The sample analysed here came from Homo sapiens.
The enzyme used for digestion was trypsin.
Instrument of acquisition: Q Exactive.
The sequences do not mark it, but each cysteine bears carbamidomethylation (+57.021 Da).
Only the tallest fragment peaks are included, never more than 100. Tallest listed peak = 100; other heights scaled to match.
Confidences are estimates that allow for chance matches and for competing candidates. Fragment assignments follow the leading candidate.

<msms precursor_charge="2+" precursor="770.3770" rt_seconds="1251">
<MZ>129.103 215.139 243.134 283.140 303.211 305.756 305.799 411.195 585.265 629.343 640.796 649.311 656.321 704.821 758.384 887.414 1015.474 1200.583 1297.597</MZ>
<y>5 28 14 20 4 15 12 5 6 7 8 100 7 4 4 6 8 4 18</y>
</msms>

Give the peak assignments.
y1-H2O at 129.103; a2 at 215.139; b2 at 243.134; PGQ internal at 283.140; y2 at 303.211; PGQQ internal at 411.195; y4 at 629.343; y10-NH3^2 at 640.796; y10^2 at 649.311; y11-H2O^2 at 704.821; y5 at 758.384; y6 at 887.414; y7 at 1015.474; y9 at 1200.583; y10 at 1297.597

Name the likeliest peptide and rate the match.
LEPGQQEEYYRK, probability 0.99